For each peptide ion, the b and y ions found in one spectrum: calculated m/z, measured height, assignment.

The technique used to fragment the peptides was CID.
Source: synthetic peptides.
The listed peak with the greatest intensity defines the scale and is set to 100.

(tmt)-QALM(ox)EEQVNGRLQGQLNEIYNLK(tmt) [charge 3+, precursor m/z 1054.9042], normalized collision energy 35
376.276 (I=67) [y(1)+]
542.350 (I=33) [b(3)+]
766.466 (I=100) [y(4)+]
879.550 (I=33) [y(5)+]
938.036 (I=33) [y(14)++]
947.471 (I=33) [b(6)+]
964.497 (I=33) [b(15)++]
995.058 (I=33) [y(15)++]
1008.593 (I=33) [y(6)+]
1021.039 (I=33) [b(16)++]
1108.621 (I=67) [y(17)++]
1122.636 (I=33) [y(7)+]
1142.581 (I=33) [b(18)++]
1173.142 (I=67) [y(18)++]
1174.598 (I=33) [b(8)+]
1199.123 (I=33) [b(19)++]
1237.664 (I=33) [y(19)++]
1280.655 (I=33) [b(20)++]
1337.677 (I=33) [b(21)++]
1394.219 (I=33) [b(22)++]

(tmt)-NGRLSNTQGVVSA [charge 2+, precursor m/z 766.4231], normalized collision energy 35
344.213 (I=1) [b(1)+]
401.235 (I=1) [b(2)+]
436.251 (I=2) [b(6)++]
486.775 (I=2) [b(7)++]
550.804 (I=4) [b(8)++]
557.336 (I=4) [b(3)+]
560.304 (I=2) [y(6)+]
579.315 (I=35) [b(9)++]
594.820 (I=1) [y(12)++]
628.849 (I=100) [b(10)++]
661.352 (I=14) [y(7)+]
670.420 (I=6) [b(4)+]
678.383 (I=98) [b(11)++]
721.899 (I=48) [b(12)++]
862.427 (I=1) [y(9)+]
871.495 (I=1) [b(6)+]
972.542 (I=1) [b(7)+]
1100.601 (I=5) [b(8)+]
1157.622 (I=3) [b(9)+]
1188.633 (I=3) [y(12)+]
1256.691 (I=5) [b(10)+]
1355.759 (I=1) [b(11)+]

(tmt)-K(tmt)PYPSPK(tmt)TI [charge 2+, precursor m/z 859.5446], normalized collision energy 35
587.428 (I=85) [b(1)+]
590.407 (I=1) [y(3)+]
684.481 (I=2) [b(2)+]
687.460 (I=25) [y(4)+]
743.473 (I=27) [b(7)++]
774.492 (I=3) [y(5)+]
793.997 (I=16) [b(8)++]
847.544 (I=12) [b(3)+]
871.545 (I=29) [y(6)+]
1031.629 (I=11) [b(5)+]
1034.608 (I=3) [y(7)+]
1131.661 (I=100) [y(8)+]

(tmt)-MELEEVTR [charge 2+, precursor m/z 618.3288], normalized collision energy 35
175.119 (I=5) [y(1)+]
276.167 (I=2) [y(2)+]
361.211 (I=21) [b(1)+]
375.235 (I=56) [y(3)+]
490.253 (I=48) [b(2)+]
504.278 (I=71) [y(4)+]
603.337 (I=22) [b(3)+]
633.320 (I=9) [y(5)+]
732.380 (I=85) [b(4)+]
746.404 (I=43) [y(6)+]
861.423 (I=100) [b(5)+]
875.447 (I=27) [y(7)+]
960.491 (I=52) [b(6)+]
1061.539 (I=34) [b(7)+]

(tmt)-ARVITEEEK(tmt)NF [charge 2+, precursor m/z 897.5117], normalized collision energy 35
301.207 (I=2) [b(1)+]
457.308 (I=6) [b(2)+]
514.801 (I=1) [b(7)++]
556.377 (I=2) [b(3)+]
579.322 (I=1) [b(8)++]
619.827 (I=2) [y(8)++]
637.387 (I=24) [y(3)+]
669.461 (I=4) [b(4)+]
747.412 (I=3) [y(10)++]
757.951 (I=24) [b(9)++]
766.430 (I=24) [y(4)+]
770.509 (I=4) [b(5)+]
814.972 (I=100) [b(10)++]
899.551 (I=4) [b(6)+]
1024.515 (I=4) [y(6)+]
1028.594 (I=18) [b(7)+]
1125.562 (I=9) [y(7)+]
1157.636 (I=22) [b(8)+]
1238.647 (I=8) [y(8)+]
1337.715 (I=9) [y(9)+]

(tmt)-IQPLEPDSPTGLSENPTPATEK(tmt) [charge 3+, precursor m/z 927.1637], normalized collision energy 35
343.254 (I=2) [b(1)+]
376.276 (I=10) [y(1)+]
387.732 (I=6) [y(5)++]
471.313 (I=8) [b(2)+]
486.782 (I=12) [y(7)++]
505.318 (I=6) [y(2)+]
543.803 (I=10) [y(8)++]
606.366 (I=7) [y(3)+]
608.325 (I=2) [y(9)++]
651.841 (I=8) [y(10)++]
677.403 (I=4) [y(4)+]
681.450 (I=11) [b(4)+]
708.383 (I=4) [y(11)++]
736.893 (I=8) [y(12)++]
774.456 (I=53) [y(5)+]
810.492 (I=100) [b(5)+]
835.944 (I=14) [y(14)++]
875.504 (I=9) [y(6)+]
879.460 (I=8) [y(15)++]
907.545 (I=2) [b(6)+]
936.973 (I=1) [y(16)++]
972.556 (I=61) [y(7)+]
985.499 (I=14) [y(17)++]
1022.572 (I=8) [b(7)+]
1050.021 (I=2) [y(18)++]
1086.599 (I=18) [y(8)+]
1109.604 (I=16) [b(8)+]
1155.089 (I=1) [y(20)++]
1215.642 (I=4) [y(9)+]
1302.674 (I=7) [y(10)+]
1307.704 (I=6) [b(10)+]
1364.726 (I=2) [b(11)+]
1477.810 (I=12) [b(12)+]
1564.842 (I=1) [b(13)+]
1693.885 (I=4) [b(14)+]
1807.927 (I=6) [b(15)+]

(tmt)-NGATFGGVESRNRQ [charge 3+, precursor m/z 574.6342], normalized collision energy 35
303.178 (I=5) [y(2)+]
330.680 (I=100) [y(5)++]
344.213 (I=12) [b(1)+]
395.202 (I=4) [y(6)++]
401.235 (I=14) [b(2)+]
417.220 (I=32) [y(3)+]
444.736 (I=16) [y(7)++]
472.272 (I=49) [b(3)+]
473.247 (I=21) [y(8)++]
501.757 (I=54) [y(9)++]
625.815 (I=14) [y(11)++]
653.341 (I=21) [b(11)++]
660.354 (I=16) [y(5)+]
661.334 (I=28) [y(12)++]
689.845 (I=56) [y(13)++]
710.363 (I=19) [b(12)++]
720.388 (I=32) [b(5)+]
777.409 (I=23) [b(6)+]
788.413 (I=26) [b(13)++]
789.396 (I=7) [y(6)+]
834.431 (I=63) [b(7)+]
933.499 (I=16) [b(8)+]
1002.508 (I=9) [y(9)+]
1062.542 (I=32) [b(9)+]

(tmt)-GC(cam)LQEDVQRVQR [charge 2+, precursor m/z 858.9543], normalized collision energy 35
303.178 (I=2) [y(2)+]
402.246 (I=5) [y(3)+]
447.222 (I=5) [b(2)+]
558.347 (I=2) [y(4)+]
560.306 (I=4) [b(3)+]
635.847 (I=2) [y(10)++]
658.335 (I=6) [b(9)++]
686.406 (I=2) [y(5)+]
688.365 (I=11) [b(4)+]
707.869 (I=13) [b(10)++]
715.862 (I=2) [y(11)++]
771.898 (I=14) [b(11)++]
785.474 (I=69) [y(6)+]
817.408 (I=27) [b(5)+]
900.501 (I=18) [y(7)+]
932.435 (I=100) [b(6)+]
1029.544 (I=2) [y(8)+]
1031.503 (I=6) [b(7)+]
1157.602 (I=2) [y(9)+]
1159.562 (I=5) [b(8)+]
1270.686 (I=1) [y(10)+]
1315.663 (I=5) [b(9)+]
1414.731 (I=4) [b(10)+]
1542.790 (I=19) [b(11)+]

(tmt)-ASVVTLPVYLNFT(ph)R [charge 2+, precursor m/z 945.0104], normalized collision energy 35
301.207 (I=13) [b(1)+]
388.239 (I=24) [b(2)+]
487.308 (I=55) [b(3)+]
503.201 (I=3) [y(3)+]
545.260 (I=14) [y(8)++]
586.376 (I=52) [b(4)+]
617.244 (I=11) [y(4)+]
652.326 (I=7) [y(10)++]
687.424 (I=57) [b(5)+]
730.328 (I=16) [y(5)+]
751.394 (I=5) [y(12)++]
794.910 (I=9) [y(13)++]
800.508 (I=100) [b(6)+]
893.392 (I=43) [y(6)+]
992.460 (I=40) [y(7)+]
996.629 (I=22) [b(8)+]
1089.513 (I=63) [y(8)+]
1159.692 (I=8) [b(9)+]
1202.597 (I=16) [y(9)+]
1272.776 (I=15) [b(10)+]
1303.645 (I=30) [y(10)+]
1386.819 (I=11) [b(11)+]
1402.713 (I=18) [y(11)+]
1501.781 (I=4) [y(12)+]
1533.888 (I=6) [b(12)+]
1588.813 (I=5) [y(13)+]
1714.902 (I=4) [b(13)+]